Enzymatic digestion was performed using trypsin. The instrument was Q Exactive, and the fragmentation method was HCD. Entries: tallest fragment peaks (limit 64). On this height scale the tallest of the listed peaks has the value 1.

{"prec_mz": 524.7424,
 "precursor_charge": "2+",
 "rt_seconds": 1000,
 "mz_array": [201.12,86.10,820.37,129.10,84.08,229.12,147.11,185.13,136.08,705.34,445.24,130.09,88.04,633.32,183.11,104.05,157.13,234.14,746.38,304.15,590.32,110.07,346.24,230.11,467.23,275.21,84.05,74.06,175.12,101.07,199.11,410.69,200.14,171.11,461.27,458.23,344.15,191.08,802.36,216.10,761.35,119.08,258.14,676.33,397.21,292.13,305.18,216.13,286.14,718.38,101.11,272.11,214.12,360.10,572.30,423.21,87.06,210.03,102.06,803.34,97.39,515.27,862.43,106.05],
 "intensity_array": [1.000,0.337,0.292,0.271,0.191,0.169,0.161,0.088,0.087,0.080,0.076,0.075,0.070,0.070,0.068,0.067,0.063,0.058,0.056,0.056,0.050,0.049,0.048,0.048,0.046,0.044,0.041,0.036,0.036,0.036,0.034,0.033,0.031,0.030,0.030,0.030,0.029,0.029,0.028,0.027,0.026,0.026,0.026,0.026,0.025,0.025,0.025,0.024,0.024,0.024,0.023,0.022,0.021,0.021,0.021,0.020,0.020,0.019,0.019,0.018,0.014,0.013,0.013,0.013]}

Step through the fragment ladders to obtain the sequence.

With m/z 524.7424 and charge 2+, the precursor has a neutral mass of 1047.470 Da.

Here is the y series, read from the C-terminus and starting from water plus a proton (19.018):
y1 147.11: +128.09 = K
y2 275.21: +128.10 = K
y3 346.24: +71.03 = A
y4 461.27: +115.03 = D
y5 590.32: +129.05 = E
y6 705.34: +115.02 = D
y7 820.37: +115.03 = D
Step from the final y ion to the whole peptide (MH+): 228.11 = a gap (could be D + L/I, or E + V, or M + P, in either order)

b series, N-terminal end first, starting from the mass of a proton (1.007):
b2 229.12: +228.11 = a gap (could be D + L/I, or E + V, or M + P, in either order)
b3 344.15: +115.03 = D

Sequence with mass gaps: <gap 228.11>DDEDAKK.

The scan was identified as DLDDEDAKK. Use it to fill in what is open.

- DL: calculated 228.111, observed 228.11
Peptide mass: 1047.472 Da (calculated).

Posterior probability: 0.99
Assigned peaks:
- immonium E-H2O, 84.05
- immonium K-NH3, 84.08
- immonium L/I, 86.10
- a1, 88.04
- immonium K, 101.11
- immonium E, 102.06
- y1-H2O, 129.10
- y1-NH3, 130.09
- y1, 147.11
- int(AK), 200.14
- a2, 201.12
- b2, 229.12
- y2, 275.21
- b3, 344.15
- y3, 346.24
- int(DDE), 360.10
- y7^2, 410.69
- y8-H2O^2, 458.23
- y4, 461.27
- y8^2, 467.23
- y5-H2O, 572.30
- y5, 590.32
- y6, 705.34
- y7-H2O, 802.36
- y7-NH3, 803.34
- y7, 820.37